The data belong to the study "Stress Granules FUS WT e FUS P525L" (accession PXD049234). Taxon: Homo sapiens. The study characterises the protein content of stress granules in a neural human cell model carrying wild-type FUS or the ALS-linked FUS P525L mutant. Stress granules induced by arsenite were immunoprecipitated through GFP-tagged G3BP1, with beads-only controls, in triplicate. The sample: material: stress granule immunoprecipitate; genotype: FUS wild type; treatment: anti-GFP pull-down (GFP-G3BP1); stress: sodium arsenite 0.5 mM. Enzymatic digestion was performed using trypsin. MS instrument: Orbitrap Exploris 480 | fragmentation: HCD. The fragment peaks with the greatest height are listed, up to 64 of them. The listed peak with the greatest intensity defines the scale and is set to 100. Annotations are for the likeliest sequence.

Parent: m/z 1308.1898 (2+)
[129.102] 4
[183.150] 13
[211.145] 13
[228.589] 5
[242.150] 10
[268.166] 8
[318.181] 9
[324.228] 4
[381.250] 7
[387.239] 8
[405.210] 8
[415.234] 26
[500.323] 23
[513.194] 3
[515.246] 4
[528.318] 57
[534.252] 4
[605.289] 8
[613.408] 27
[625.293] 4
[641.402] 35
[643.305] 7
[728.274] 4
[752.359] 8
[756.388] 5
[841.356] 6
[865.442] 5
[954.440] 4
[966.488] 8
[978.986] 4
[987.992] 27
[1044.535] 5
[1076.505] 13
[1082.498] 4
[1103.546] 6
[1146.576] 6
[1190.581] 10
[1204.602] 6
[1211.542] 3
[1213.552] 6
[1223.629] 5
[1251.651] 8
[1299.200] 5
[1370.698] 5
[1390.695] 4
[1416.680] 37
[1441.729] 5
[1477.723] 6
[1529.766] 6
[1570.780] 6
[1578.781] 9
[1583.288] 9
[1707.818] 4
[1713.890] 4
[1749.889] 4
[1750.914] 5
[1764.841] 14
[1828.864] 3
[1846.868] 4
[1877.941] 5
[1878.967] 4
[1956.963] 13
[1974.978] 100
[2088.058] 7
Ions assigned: {"129.102": "y1-H2O", "183.150": "a2", "211.145": "b2", "268.166": "int(PIG)", "318.181": "y3", "324.228": "b3", "381.250": "b4", "405.210": "y4", "415.234": "int(PIGF)", "500.323": "a5", "528.318": "b5", "534.252": "y5", "605.289": "y6", "613.408": "a6", "641.402": "b6", "752.359": "y7", "865.442": "y8", "966.488": "y9", "978.986": "y19-H2O++", "987.992": "y19++", "1044.535": "y20++", "1103.546": "y10", "1146.576": "y22++", "1190.581": "y11", "1251.651": "y24++", "1390.695": "y13", "1477.723": "y14", "1578.781": "y15", "1707.818": "y16", "1764.841": "y17", "1877.941": "y18", "1956.963": "y19-H2O", "1974.978": "y19", "2088.058": "y20"}
Top candidate: IPIGFIPLGETSSLSHTLFAESGNK 0.99
PTMs: none
Chemical formula: C119H187N29O37
Theoretical neutral mass: 2614.3643 Da
Mass error: +0.3 ppm
Share of listed intensity explained: 72%
Protein match: Acylglycerol kinase, mitochondrial (AGK, Q53H12)
Protein's organism: Homo sapiens
Residues the ladder does not order: S13-L14, G23-K25
Likely interfering peptide: IQQDTGIPEEDQELLQEAGLALIPDKPATQC[+57.0215]ISDGK, charge 3, m/z 1307.66; its peaks: b2 242.150, b6 643.305, b7 756.388, y10 1076.505, y11 1204.602, y13 1416.680, y14 1529.766, y16 1713.890